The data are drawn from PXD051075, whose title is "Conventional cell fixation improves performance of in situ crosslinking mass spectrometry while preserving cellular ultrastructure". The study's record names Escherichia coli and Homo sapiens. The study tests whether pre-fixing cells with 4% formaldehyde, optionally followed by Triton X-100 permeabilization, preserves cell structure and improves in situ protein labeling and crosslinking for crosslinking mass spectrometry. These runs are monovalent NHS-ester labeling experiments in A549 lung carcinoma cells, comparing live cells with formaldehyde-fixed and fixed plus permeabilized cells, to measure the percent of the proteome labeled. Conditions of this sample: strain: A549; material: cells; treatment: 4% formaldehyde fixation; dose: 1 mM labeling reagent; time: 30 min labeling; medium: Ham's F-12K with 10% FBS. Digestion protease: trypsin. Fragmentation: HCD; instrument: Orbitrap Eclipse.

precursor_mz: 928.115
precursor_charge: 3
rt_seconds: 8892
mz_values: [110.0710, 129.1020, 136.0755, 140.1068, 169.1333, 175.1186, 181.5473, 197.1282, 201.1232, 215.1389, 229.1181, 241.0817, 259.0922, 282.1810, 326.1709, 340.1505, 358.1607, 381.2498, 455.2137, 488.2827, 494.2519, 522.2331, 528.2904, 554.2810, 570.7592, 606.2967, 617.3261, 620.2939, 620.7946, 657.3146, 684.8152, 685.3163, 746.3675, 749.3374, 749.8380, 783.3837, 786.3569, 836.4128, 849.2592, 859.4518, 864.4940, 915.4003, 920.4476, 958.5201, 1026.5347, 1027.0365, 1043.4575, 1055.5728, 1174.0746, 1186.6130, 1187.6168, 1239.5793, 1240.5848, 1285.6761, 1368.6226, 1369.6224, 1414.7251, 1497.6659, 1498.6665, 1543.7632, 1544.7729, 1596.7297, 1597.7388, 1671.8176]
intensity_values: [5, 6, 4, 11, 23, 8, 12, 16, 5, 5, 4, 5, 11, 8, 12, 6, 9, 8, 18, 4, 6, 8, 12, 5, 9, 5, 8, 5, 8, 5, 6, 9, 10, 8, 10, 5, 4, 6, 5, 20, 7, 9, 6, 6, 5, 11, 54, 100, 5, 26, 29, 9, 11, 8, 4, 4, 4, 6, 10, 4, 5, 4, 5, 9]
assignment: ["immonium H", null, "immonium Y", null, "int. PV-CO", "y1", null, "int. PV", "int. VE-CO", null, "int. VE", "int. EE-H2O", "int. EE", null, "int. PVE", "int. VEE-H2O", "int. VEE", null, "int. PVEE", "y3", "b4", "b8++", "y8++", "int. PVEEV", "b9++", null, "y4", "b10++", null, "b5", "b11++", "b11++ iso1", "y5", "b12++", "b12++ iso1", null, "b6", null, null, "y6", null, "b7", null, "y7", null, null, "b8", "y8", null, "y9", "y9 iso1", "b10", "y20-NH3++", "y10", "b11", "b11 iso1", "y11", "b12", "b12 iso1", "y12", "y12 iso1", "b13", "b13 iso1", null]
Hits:
1) VWAHYEEQPVEEVMPVLEEK[Propionyl]ER (probable)
Modified residues: propionylation on K20; Chemical formula: C125H188N30O40S; Monoisotopic mass: 2781.3320 Da; Explained intensity: 82%; Cleavages seen: 17 of 21; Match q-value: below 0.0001; Protein: Staphylococcal nuclease domain-containing protein 1 (SND1, Q7KZF4); Protein's organism: Homo sapiens; Residues the ladder does not order: V1-H4, K20-E21